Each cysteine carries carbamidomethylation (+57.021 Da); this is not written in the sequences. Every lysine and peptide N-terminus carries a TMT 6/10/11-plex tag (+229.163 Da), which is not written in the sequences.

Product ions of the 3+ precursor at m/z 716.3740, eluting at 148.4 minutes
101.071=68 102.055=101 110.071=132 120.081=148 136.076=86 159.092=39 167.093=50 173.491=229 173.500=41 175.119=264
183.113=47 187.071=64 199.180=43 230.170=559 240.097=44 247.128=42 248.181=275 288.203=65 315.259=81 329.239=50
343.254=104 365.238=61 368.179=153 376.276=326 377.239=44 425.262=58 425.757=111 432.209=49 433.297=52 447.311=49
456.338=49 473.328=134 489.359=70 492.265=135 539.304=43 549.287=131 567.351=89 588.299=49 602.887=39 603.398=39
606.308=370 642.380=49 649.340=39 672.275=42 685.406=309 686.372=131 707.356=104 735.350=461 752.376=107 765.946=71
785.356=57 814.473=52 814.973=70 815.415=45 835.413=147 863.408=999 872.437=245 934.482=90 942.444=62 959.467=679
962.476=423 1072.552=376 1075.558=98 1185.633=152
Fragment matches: y1 +R at 175.12; y2 +L at 288.20; y3 +H at 425.26; y4 +N at 539.30; y5 +F at 686.37; y6 +E at 815.42; y7 +G at 872.44; y8 +S at 959.47; y9 +L at 1072.55; y10 +L at 1185.63; b1 +F at 377.24; b2 +D at 492.27; b3 +G at 549.29; b4 +G at 606.31; b5 +E at 735.35; b6 +Q at 863.41; b7 +V at 962.48; b8 +L at 1075.56; y8-NH3 at 942.44; b4-H2O at 588.30; a5 at 707.36; a6 at 835.41; a7 at 934.48; internal GE at 187.07; imm Q at 101.07; imm E at 102.06; imm H at 110.07; imm F at 120.08; whole tag at 230.17
Suggested sequence: FDGGEQVLLSGEFNHLR - 0.99
Elemental formula: C93[13C]4H148N25[15N]O29
Calculated monoisotopic mass: 2146.1010 Da
Mass error: -0.4 ppm
Explained intensity: 66%
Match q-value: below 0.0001
Observed mass: 2146.100 Da
Order not fixed by the main ion series: none

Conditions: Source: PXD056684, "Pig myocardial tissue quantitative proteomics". This sample is of Sus scrofa domesticus origin. Conditions of this sample: strain: Large White; material: myocardial tissue. enzyme=trypsin. The measurements used Orbitrap Fusion as the mass spectrometer and HCD for fragmentation.